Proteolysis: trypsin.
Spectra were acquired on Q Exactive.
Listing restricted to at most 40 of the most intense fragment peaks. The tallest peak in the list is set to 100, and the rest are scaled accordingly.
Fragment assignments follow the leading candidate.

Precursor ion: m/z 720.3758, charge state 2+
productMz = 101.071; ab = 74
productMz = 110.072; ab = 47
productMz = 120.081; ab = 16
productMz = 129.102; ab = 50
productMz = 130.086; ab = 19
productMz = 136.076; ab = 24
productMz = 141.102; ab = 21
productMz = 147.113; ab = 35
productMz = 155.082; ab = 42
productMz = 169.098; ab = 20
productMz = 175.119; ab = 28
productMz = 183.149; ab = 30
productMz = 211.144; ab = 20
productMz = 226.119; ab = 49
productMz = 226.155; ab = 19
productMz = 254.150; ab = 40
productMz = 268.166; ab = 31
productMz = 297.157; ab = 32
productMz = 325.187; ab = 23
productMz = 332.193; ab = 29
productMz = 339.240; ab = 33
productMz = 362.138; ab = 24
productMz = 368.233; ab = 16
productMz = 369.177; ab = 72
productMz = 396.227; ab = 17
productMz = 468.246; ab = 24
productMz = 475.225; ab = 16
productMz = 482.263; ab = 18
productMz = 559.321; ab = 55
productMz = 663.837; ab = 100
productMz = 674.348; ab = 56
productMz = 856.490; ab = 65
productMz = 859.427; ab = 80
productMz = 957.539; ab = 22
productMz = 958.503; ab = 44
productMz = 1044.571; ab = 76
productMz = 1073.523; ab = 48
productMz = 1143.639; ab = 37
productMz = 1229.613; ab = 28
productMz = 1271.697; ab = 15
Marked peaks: 147.11 is y1; 332.19 is y3; 559.32 is y6; 674.35 is y7; 859.43 is y9; 958.50 is y10; 1073.52 is y11; 1229.61 is y13; 663.84 is y14^2; 211.14 is b2; 268.17 is b3; 482.26 is b5; 129.10 is y1-H2O; 130.09 is y1-NH3; 183.15 is a2; 254.15 is int PGV; 369.18 is int PGVD; 468.25 is int PGVDV; 101.07 is imm Q
Peptide matches:
1. LPGVDVGQN(deam)GGLGQK (99%)
Modified residues: deamidation on N9; Formula: C61H102N18O22; Calculated mass: 1438.7416 Da; Mass error: -3.2 ppm; Intensity explained: 57%; Backbone bonds with an ion: 10 of 14; Neutral mass: 1438.737 Da; Residues whose order the peaks leave open: G7-Q8, G10-L12, G13-Q14